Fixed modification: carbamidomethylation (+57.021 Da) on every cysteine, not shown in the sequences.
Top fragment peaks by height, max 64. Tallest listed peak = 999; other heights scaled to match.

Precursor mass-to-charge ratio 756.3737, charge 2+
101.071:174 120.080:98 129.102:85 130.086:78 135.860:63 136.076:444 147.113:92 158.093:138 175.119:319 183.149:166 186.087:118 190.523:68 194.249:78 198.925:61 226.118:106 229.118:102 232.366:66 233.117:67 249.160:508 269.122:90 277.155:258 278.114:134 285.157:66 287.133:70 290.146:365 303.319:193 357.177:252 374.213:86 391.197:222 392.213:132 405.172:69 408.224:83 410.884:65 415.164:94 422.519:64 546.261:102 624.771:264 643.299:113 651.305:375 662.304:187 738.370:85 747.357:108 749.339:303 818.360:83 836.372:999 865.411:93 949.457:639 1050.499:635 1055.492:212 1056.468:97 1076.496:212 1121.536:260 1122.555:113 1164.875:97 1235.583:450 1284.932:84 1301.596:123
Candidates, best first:
  LYNATLSSGSIDDR [99%]
Modified residues: none | Chemical formula: C63H102N18O25 | Calculated monoisotopic mass: 1510.7264 Da | Mass error: +4.3 ppm | Intensity explained: 62% | Neutral mass: 1510.733 Da | Order not shown by the fragments: L1-Y2, G9-I11
Peak assignments:
136.08 imm. Y
158.09 y1-NH3
175.12 y1
186.09 NA internal
229.12 ID internal
249.16 a2
269.12 NAT-H2O internal
277.16 b2
278.11 YN internal
287.13 NAT internal
290.15 y2
391.20 b3
405.17 y3
546.26 b5-NH3
662.30 y6
747.36 p-H2O²⁺
749.34 y7
818.36 y8-H2O
836.37 y8
949.46 y9
1050.50 y10
1121.54 y11
1235.58 y12

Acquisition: The protease used was trypsin. Fragmentation type: HCD.